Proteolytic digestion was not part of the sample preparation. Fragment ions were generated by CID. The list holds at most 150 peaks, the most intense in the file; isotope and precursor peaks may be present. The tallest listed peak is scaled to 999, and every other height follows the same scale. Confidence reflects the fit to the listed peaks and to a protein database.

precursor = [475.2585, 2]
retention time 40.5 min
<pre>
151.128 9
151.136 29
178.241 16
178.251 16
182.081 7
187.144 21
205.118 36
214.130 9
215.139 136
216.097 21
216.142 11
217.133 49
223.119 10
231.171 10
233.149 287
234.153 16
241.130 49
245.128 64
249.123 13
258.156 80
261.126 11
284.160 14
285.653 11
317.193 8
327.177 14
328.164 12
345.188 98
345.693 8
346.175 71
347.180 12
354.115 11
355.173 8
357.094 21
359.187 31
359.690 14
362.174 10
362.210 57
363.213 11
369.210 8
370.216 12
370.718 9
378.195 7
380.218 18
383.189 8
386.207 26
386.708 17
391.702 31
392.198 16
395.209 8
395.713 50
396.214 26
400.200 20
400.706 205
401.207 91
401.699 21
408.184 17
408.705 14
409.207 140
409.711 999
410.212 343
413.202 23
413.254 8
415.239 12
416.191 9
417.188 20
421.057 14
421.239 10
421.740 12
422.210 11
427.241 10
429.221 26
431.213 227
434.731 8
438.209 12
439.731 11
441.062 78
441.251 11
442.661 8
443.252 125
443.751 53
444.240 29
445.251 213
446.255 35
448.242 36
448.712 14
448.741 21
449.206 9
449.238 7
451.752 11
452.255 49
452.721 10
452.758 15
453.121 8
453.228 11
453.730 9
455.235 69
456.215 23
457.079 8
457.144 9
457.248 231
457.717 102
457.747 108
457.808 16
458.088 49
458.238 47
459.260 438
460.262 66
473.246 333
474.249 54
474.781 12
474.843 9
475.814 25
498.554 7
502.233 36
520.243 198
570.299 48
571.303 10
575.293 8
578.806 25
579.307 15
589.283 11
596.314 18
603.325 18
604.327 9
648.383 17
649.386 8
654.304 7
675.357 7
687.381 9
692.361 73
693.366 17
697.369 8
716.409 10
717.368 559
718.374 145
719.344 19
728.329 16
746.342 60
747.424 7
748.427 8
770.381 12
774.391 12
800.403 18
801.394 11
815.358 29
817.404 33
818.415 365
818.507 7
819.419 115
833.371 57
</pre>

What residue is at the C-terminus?
Leucine or isoleucine, i.e. L/I.

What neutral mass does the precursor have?
948.502 Da, calculated as (m/z − 1.00728) × 2.

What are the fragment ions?
y2 +TL (233.149), y3 +F (380.218), y6 +SQP (692.361), b2 +TR (258.156), b3 +S (345.188), b4 +Q (473.246), b5 +P (570.299), b5++ (285.653), b6 +F (717.368), b6++ (359.187), b7 +T (818.415), b7++ (409.711), y2-H2O (215.139), y3-H2O (362.210), y4-H2O (459.260), b2-NH3 (241.130), b3-H2O (327.177), b3-NH3 (328.164), b4-H2O (455.235), b4-NH3 (456.215), b7-H2O (800.403), b7-NH3 (801.394), b7-H2O++ (400.706), a3 (317.193), a4 (445.251), int(SQ) (216.097), int(PF-CO) (217.133), int(PF) (245.128), int(FT) (249.123), int(PFT) (346.175), y2-H2O iso1 (216.142), y2 iso1 (234.153), int(PFT) iso1 (347.180), b6++ iso1 (359.690), y3-H2O iso1 (363.213), b7-H2O++ iso1 (401.207), b7++ iso1 (410.212), a4 iso1 (446.255), y4-H2O iso1 (460.262), b4 iso1 (474.249), b5 iso1 (571.303), y6 iso1 (693.366), b6 iso1 (718.374), b7 iso1 (819.419)

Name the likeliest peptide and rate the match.
TRSQPFTL, probability 99%

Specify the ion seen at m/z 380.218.
m/z 380.218: y3, the last 3 residues (FTL), charge 1+.

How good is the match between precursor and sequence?
That is an error of -0.5 ppm, since the calculated m/z is 475.2587.